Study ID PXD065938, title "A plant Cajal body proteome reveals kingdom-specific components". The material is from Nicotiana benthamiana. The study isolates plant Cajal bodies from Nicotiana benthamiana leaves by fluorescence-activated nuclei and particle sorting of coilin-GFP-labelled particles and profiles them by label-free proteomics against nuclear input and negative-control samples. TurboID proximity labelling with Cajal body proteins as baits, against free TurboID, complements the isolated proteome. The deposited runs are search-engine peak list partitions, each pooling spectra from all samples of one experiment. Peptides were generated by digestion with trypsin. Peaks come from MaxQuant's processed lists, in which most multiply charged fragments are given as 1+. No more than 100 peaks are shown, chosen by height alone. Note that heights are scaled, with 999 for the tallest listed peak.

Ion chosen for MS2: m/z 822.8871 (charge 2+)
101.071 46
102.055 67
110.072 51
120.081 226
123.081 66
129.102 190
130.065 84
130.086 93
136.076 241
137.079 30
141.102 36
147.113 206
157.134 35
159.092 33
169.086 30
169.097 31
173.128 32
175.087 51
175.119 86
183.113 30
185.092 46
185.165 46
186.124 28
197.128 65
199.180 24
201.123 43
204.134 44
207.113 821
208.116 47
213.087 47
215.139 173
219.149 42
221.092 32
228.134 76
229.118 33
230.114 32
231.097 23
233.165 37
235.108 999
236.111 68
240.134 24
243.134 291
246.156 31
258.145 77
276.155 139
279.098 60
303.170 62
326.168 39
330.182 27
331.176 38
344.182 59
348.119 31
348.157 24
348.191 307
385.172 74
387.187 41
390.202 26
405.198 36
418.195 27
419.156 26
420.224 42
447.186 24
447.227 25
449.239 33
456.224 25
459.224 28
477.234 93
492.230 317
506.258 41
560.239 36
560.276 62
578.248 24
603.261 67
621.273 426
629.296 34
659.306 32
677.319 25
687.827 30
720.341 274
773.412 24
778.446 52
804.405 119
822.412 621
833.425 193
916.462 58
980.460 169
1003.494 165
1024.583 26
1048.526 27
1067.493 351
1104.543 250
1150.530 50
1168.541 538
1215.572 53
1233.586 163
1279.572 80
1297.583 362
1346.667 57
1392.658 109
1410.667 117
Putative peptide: SFLETSM(ox)LVESEEK (99%)
Modified residues: oxidation on M7
Calculated monoisotopic mass: 1643.7600 Da
Explained intensity: 73%
Backbone bonds with an ion: 12 of 13
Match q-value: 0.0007
Source protein: 4-alpha-glucanotransferase DPE2 (LOC107798208, A0AC58TLN6)
Protein positions: 655-668
Observed mass: 1643.760 Da
Peak annotations: y1 +K = 147.113, y2 +E = 276.155, y3 +E = 405.198, y4 +S = 492.230, y5 +E = 621.273, y6 +V = 720.341, y7 +L = 833.425, y8 +M(ox) = 980.460, y9 +S = 1067.493, y10 +T = 1168.541, y11 +E = 1297.583, y12 +L = 1410.667, b2 +SF = 235.108, b3 +L = 348.191, b4 +E = 477.234, y1-H2O = 129.102, y1-NH3 = 130.086, y2-H2O = 258.145, y3-H2O = 387.187, y5-H2O = 603.261, y8-CH4SO = 916.462, y9-CH4SO = 1003.494, y10-CH4SO = 1104.543, y10-H2O = 1150.530, y11-CH4SO = 1233.586, y11-H2O = 1279.572, y12-CH4SO = 1346.667, y12-H2O = 1392.658, b3-H2O = 330.182, b4-H2O = 459.224, b5-H2O = 560.276, a2 = 207.113, a4 = 449.239, internal VE-CO = 201.123, internal ET-H2O = 213.087, internal LE-CO = 215.139, internal VE = 229.118, internal ET = 231.097, internal LE = 243.134, internal LET-H2O = 326.168, internal LET = 344.182, internal SM(ox)L = 348.157, internal FLE = 390.202, internal SM(ox)LV = 447.227, imm. E = 102.055, imm. F = 120.081, a2 isotope = 208.116, b2 isotope = 236.111